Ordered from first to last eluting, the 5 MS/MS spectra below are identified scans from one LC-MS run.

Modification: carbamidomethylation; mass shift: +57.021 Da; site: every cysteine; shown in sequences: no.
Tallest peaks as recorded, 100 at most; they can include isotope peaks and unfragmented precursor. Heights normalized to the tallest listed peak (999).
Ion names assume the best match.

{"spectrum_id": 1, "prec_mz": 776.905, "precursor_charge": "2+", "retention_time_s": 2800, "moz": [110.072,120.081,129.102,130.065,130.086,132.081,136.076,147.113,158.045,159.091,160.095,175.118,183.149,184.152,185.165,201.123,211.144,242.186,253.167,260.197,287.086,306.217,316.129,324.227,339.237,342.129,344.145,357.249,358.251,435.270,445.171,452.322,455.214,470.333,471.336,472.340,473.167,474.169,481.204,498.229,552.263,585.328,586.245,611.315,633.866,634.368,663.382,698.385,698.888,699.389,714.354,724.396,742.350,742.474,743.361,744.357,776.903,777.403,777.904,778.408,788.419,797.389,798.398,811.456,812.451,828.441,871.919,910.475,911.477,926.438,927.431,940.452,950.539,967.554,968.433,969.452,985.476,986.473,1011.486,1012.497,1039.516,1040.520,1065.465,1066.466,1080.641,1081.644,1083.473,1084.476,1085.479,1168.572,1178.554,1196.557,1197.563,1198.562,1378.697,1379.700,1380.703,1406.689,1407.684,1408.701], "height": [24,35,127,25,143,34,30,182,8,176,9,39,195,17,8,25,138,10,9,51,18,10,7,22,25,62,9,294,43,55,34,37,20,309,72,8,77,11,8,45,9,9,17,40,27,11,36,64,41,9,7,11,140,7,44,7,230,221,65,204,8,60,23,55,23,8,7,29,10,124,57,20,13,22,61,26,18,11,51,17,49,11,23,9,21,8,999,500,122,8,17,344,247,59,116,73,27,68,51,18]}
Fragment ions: 129.102 y1-H2O, 130.086 y1-NH3, 147.113 y1, 158.045 b1, 159.091 Imm-W, 160.095 Imm-W 13C, 183.149 int(LP-CO), 184.152 int(LP-CO) 13C, 211.144 int(LP), 242.186 y2-H2O, 260.197 y2, 287.086 b2, 316.129 int(EW), 324.227 int(LPI), 339.237 y3-H2O, 342.129 int(PED), 357.249 y3, 358.251 y3 13C, 445.171 a3, 452.322 y4-H2O, 455.214 int(PEDL), 470.333 y4, 471.336 y4 13C, 472.340 y4 13C2, 473.167 b3, 474.169 b3 13C, 498.229 int(RPED), 552.263 int(PEDLP), 586.245 b4, 633.866 y10++, 634.368 y10++ 13C, 698.385 y11++, 698.888 y11++ 13C, 699.389 y11++ 13C2, 714.354 a5, 742.350 b5, 776.903 prec++, 777.403 prec++ 13C, 777.904 prec++ 13C2, 811.456 y7, 967.554 y8, 1065.465 b8-H2O, 1066.466 b8-H2O 13C, 1080.641 y9, 1081.644 y9 13C, 1083.473 b8, 1084.476 b8 13C, 1085.479 b8 13C2, 1178.554 b9-H2O, 1196.557 b9, 1197.563 b9 13C, 1198.562 b9 13C2, 1378.697 a11, 1379.700 a11 13C, 1380.703 a11 13C2, 1406.689 b11, 1407.684 b11 13C
Best hit: [Acetyl]-DEWLRPEDLPIK (confidence 99%)

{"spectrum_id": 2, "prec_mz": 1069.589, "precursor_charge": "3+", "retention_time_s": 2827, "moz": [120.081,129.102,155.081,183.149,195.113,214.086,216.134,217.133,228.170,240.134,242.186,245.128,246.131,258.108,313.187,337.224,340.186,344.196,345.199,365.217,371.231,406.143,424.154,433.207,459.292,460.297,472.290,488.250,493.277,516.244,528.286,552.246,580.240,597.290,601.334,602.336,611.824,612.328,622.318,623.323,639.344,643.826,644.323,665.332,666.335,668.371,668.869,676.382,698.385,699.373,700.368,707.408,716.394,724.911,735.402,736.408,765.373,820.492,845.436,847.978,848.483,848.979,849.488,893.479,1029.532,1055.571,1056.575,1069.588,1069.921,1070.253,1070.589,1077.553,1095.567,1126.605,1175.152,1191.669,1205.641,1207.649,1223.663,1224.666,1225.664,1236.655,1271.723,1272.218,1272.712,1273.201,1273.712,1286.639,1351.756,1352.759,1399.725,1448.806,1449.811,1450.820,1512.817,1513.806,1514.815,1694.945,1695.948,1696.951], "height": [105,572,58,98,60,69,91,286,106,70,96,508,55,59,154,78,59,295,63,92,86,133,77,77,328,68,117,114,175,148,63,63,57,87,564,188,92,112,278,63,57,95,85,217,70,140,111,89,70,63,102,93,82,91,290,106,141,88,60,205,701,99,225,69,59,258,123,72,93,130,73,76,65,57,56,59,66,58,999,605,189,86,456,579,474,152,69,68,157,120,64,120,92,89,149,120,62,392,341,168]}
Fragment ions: 120.081 Imm-F, 129.102 y1-H2O, 242.186 b2, 313.187 int(PSK), 340.186 int(PIE), 344.196 int(PFV), 345.199 int(PFV) 13C, 365.217 int(PPGL), 371.231 b3, 406.143 int(EFM[Oxidation]-H2O), 424.154 int(EFM[Oxidation]), 459.292 y4, 460.297 y4 13C, 472.290 int(PFVK), 493.277 int(PPGLQ), 528.286 y9++, 552.246 int(KEFM[Oxidation]), 597.290 int(PIEQE), 601.334 b5-CH4SO, 602.336 b5-CH4SO 13C, 622.318 int(PPGLQE), 623.323 int(PPGLQE) 13C, 643.826 b11++, 644.323 b11++ 13C, 665.332 b5, 666.335 b5 13C, 676.382 y12++, 698.385 y6-H2O, 699.373 y6-NH3, 700.368 b12++, 716.394 y6, 845.436 y7, 847.978 y15++, 1055.571 y9, 1056.575 y9 13C, 1069.588 prec+++, 1069.921 prec+++ 13C, 1070.253 prec+++ 13C2, 1070.589 prec+++ 13C3, 1126.605 y10, 1223.663 y11, 1224.666 y11 13C, 1225.664 y11 13C2, 1271.723 y23++, 1272.218 y23++ 13C, 1272.712 y23++ 13C2, 1286.639 b11, 1351.756 y12, 1352.759 y12 13C, 1399.725 b12, 1448.806 b13-CH4SO, 1449.811 b13-CH4SO 13C, 1450.820 b13-CH4SO 13C2, 1512.817 b13, 1694.945 y15, 1695.948 y15 13C, 1696.951 y15 13C2
Best hit: LKEFM[Oxidation]PPGLQELIPFVKPAPIEQEPSKK (confidence 99%)

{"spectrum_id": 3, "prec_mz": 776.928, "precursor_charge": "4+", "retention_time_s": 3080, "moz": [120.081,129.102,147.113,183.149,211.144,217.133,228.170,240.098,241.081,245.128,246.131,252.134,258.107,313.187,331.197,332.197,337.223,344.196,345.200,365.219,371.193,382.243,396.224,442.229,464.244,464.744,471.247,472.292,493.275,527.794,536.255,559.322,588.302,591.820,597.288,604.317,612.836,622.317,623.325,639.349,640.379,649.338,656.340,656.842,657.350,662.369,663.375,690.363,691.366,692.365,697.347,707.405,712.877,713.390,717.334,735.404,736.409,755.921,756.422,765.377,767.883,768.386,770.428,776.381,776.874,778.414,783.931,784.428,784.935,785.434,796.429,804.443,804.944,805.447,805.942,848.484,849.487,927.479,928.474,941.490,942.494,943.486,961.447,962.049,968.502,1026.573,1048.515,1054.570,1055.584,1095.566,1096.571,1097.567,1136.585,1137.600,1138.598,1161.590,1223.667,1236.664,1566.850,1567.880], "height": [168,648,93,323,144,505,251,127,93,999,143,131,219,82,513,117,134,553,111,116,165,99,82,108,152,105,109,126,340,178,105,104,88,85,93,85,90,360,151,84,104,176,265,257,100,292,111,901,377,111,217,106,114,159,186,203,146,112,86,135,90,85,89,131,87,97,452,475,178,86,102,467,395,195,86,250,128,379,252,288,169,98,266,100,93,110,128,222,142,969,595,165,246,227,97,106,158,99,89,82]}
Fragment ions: 120.081 Imm-F, 129.102 y1-H2O, 147.113 y1, 252.134 int(PPG), 313.187 y3-H2O, 331.197 y3, 332.197 y3 13C, 344.196 int(PFV), 345.200 int(PFV) 13C, 365.219 int(PPGL), 371.193 int(LQE), 396.224 int(PGLQ), 442.229 y4-H2O, 464.244 y8++, 464.744 y8++ 13C, 472.292 int(PFVK), 493.275 int(PPGLQ), 536.255 int(KEFM), 588.302 y5, 597.288 int(PIEQE), 622.317 int(PPGLQE), 623.325 int(PPGLQE) 13C, 640.379 int(PFVKPA), 717.334 y6, 735.404 y13++, 783.931 y14++, 784.428 y14++ 13C, 784.935 y14++ 13C2, 785.434 y14++ 13C3, 927.479 y8, 1095.566 y10, 1096.571 y10 13C, 1097.567 y10 13C2, 1223.667 y11, 1566.850 y14
Best hit: [Acetyl]-LKEFMPPGLQELIPFVKPAPIEQEPSK (confidence 90%)

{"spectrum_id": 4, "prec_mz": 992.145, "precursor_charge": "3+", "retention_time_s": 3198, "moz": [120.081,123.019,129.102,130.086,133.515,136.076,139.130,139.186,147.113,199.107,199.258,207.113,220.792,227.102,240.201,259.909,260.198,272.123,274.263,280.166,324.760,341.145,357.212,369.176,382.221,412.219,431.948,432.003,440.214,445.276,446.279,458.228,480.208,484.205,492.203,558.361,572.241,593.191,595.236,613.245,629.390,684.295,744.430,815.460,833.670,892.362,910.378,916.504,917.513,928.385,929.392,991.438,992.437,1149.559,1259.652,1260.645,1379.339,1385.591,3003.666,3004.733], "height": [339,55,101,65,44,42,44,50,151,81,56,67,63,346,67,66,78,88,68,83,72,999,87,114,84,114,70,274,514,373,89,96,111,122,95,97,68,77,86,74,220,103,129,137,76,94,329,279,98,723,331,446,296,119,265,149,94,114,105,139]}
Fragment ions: 120.081 Imm-F, 129.102 y1-H2O, 130.086 y1-NH3, 147.113 y1, 199.107 a2, 227.102 b2, 260.198 y2, 272.123 int(VGD), 341.145 int(PEN), 357.212 y3-NH3, 369.176 int(PVGD), 440.214 int(VPEN), 445.276 y4, 446.279 y4 13C, 480.208 b5-H2O, 484.205 int(PVGDD), 558.361 y5, 595.236 b6-H2O, 613.245 b6, 629.390 y6, 744.430 y7, 815.460 y8, 910.378 b9-H2O, 916.504 y9, 917.513 y9 13C, 928.385 b9, 929.392 b9 13C, 1259.652 y12, 1260.645 y12 13C
Best hit: EPVGDDESVPENVLSFDDLTADALANLK as its M+1 isotope (confidence 90%)

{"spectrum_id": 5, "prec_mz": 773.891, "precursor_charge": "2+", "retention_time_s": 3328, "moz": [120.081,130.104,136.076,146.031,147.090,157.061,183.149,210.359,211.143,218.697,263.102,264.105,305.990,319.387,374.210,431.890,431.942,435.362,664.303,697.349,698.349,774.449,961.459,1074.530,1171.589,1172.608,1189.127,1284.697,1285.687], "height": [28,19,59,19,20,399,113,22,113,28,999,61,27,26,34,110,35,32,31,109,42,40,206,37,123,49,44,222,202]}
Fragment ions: 120.081 Imm-F, 136.076 Imm-Y, 183.149 int(IP-CO), 211.143 int(IP), 263.102 b2, 264.105 b2 13C, 374.210 int(YIP), 697.349 y5, 698.349 y5 13C, 961.459 y7, 1074.530 y8, 1171.589 y9, 1284.697 y10
Best hit: [Acetyl]-GYIPIYTPFFMR (confidence 90%)

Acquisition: Origin (species): Homo sapiens. The protease used was trypsin. For these spectra the fragmentation method was HCD.